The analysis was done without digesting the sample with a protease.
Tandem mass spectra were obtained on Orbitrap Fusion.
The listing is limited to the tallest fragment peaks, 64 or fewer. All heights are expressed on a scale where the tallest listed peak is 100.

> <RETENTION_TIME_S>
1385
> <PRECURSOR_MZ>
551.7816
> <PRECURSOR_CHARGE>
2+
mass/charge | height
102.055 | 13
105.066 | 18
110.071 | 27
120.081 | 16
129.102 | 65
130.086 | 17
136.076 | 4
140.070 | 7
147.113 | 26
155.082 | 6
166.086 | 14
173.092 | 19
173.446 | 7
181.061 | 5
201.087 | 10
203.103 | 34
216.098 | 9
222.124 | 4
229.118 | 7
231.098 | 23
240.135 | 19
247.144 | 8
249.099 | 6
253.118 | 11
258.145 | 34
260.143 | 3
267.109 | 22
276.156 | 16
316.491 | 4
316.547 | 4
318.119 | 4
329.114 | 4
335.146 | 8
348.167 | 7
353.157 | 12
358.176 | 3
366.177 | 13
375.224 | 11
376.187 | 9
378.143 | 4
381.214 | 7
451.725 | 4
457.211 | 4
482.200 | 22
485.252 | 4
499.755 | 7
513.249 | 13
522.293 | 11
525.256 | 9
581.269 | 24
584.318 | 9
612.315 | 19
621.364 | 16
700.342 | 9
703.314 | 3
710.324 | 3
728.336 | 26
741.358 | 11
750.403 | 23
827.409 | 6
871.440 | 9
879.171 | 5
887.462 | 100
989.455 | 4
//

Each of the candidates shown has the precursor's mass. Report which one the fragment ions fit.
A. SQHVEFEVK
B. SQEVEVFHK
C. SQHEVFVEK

Option C.

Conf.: very high
Peak assignments: 102.055 = immonium E, 110.071 = immonium H, 120.081 = immonium F, 129.102 = y1-H2O, 130.086 = y1-NH3, 147.113 = y1, 216.098 = b2, 229.118 = EV internal, 247.144 = VF internal, 249.099 = HE-H2O internal, 258.145 = y2-H2O, 267.109 = HE internal, 276.156 = y2, 335.146 = b3-H2O, 348.167 = HEV-H2O internal, 353.157 = b3, 358.176 = EVF-H2O internal, 366.177 = HEV internal, 375.224 = y3, 376.187 = EVF internal, 482.200 = b4, 499.755 = y8-NH3++, 513.249 = HEVF internal, 522.293 = y4, 581.269 = b5, 621.364 = y5, 700.342 = a6, 710.324 = b6-H2O, 728.336 = b6, 750.403 = y6, 827.409 = b7, 887.462 = y7